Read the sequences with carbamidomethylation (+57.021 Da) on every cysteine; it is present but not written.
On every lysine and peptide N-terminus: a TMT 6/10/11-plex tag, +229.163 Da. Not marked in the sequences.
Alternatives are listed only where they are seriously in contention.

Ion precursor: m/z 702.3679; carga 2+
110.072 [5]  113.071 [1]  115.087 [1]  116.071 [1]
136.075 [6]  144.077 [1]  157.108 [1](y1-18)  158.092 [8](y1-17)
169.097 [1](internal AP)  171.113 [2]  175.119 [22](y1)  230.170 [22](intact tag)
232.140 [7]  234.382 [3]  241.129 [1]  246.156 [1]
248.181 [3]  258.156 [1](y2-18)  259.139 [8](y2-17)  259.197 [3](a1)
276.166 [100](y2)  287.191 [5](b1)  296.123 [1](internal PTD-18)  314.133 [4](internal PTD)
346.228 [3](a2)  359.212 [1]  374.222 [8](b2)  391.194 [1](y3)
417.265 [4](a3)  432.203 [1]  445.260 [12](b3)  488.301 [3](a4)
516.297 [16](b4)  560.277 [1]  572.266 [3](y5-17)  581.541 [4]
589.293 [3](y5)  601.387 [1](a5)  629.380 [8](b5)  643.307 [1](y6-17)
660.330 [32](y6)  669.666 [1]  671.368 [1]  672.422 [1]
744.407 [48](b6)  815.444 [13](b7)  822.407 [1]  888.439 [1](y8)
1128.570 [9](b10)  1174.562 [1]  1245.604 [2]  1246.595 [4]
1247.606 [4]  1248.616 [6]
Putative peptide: GSAALDAPTDTR (prob. 99%)
Elemental formula: C55[13C]4H99N16[15N]O22; Calculated monoisotopic mass: 1402.7255 Da; Precursor error: -3.0 ppm; Intensity explained: 84%; Backbone bonds with an ion: 10 of 11; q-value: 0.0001; From protein: DNA repair endonuclease XPF (Ercc4, Q9QZD4); Location: 660-671; Observed mass: 1402.721 Da; Residues the ladder does not order: P8-T9

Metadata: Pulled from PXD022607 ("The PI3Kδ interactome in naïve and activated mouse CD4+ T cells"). The sample was sourced from Mus musculus. The protease used was trypsin. Note that the data were acquired on Q Exactive Plus with HCD fragmentation.